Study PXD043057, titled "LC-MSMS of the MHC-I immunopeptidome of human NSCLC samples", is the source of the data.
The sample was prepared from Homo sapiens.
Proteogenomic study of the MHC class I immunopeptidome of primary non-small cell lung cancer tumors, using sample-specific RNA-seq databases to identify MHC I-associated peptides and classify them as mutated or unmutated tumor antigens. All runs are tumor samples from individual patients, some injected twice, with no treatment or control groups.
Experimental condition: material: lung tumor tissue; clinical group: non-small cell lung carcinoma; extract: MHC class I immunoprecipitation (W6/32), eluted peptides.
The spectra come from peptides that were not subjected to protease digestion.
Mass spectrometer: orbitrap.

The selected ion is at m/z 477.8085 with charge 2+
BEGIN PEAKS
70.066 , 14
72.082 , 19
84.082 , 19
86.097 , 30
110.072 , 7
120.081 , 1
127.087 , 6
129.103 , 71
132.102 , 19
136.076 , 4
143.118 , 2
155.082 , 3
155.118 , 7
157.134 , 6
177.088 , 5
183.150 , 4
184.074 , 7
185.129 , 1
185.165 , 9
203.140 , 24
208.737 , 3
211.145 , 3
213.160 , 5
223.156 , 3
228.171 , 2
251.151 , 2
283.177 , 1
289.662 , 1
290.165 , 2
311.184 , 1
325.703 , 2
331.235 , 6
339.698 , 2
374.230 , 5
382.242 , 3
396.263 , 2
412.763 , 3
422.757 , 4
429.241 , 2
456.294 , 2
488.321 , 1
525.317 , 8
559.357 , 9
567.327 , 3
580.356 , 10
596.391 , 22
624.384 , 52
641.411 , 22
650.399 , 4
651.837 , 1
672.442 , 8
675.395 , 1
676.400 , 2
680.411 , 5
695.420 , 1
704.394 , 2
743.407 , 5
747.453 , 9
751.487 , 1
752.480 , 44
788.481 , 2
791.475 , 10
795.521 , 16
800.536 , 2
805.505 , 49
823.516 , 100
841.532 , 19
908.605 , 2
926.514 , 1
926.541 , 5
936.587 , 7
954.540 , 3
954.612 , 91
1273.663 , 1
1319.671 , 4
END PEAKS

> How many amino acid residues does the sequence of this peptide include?
Number of residues: 9.

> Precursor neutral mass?
953.602 Da; that is (m/z − 1.00728) times 2.

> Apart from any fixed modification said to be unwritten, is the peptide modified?
None to report.

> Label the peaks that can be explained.
ion	m/z
y1 +L	132.102
y2 +A	203.140
y3 +K	331.235
y7	800.536
b2 +GP	155.082
b3 +R	311.184
b5 +LT	525.317
b6 +V	624.384
b7 +K	752.480
b8 +A	823.516
y2-H2O	185.129
b8-H2O	805.505
a2	127.087
a6	596.391
a8	795.521
prec	954.612
int. VK	228.171
immonium P	70.066
immonium V	72.082
immonium K-NH3	84.082
immonium L/I	86.097

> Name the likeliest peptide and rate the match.
GPRLTVKAL [99%]

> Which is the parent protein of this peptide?
Ubiquitin carboxyl-terminal hydrolase 48 (USP48, Q86UV5), residues 545 to 553.

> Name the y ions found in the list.
y1, y2, y3 and y7.

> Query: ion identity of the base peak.
The annotation at m/z 823.516 is b8, which stands for the first 8 residues (GPRLTVKA), charge 1+.

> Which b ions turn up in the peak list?
b2, b3, b5, b6, b7 and b8.